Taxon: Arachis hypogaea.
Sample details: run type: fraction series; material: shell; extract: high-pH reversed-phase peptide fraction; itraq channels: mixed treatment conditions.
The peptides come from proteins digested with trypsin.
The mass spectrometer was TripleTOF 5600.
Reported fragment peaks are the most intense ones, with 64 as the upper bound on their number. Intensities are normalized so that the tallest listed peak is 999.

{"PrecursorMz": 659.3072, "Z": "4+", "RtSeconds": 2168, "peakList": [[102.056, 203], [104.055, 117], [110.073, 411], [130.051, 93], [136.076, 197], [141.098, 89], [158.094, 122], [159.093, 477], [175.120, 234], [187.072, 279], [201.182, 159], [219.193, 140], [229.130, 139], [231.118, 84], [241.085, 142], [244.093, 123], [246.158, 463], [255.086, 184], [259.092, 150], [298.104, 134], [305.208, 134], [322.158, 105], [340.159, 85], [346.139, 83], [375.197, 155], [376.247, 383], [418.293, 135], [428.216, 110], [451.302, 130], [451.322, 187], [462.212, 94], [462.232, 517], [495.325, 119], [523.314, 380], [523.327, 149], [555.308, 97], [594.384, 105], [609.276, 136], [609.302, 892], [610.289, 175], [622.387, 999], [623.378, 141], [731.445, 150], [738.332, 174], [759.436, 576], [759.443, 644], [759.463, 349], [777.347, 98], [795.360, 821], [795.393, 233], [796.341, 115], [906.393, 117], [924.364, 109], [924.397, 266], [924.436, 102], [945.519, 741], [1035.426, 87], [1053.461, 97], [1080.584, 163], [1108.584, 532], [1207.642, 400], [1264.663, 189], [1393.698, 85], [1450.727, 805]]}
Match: (+304.21)-AFVHWYVGEGMEEGEFSEAR
Est. probability: 99%
Modified residues: an iTRAQ 8-plex tag on the N-terminus | Formula: C112[13C]7H168N29[15N]O36S | Bond coverage: 19 of 19 | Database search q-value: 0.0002 | Residues the ladder does not order: none
Assigned peaks: y1 at 175.120, y2 at 246.158, y3 at 375.197, y4 at 462.232, y5 at 609.302, y6 at 738.332, y7 at 795.360, y8 at 924.397, y9 at 1053.461, b1 at 376.247, b2 at 523.314, b3 at 622.387, b4 at 759.443, b5 at 945.519, b6 at 1108.584, b7 at 1207.642, b8 at 1264.663, b9 at 1393.698, b10 at 1450.727, y1-NH3 at 158.094, y2-NH3 at 229.130, y7-H2O at 777.347, y8-H2O at 906.393, y9-H2O at 1035.426, a2 at 495.325, a3 at 594.384, a4 at 731.445, a6 at 1080.584, int. GE at 187.072, int. GEG at 244.093, int. EE at 259.092, imm M at 104.055, imm H at 110.073, imm Y at 136.076, imm W at 159.093, cleaved tag at 305.208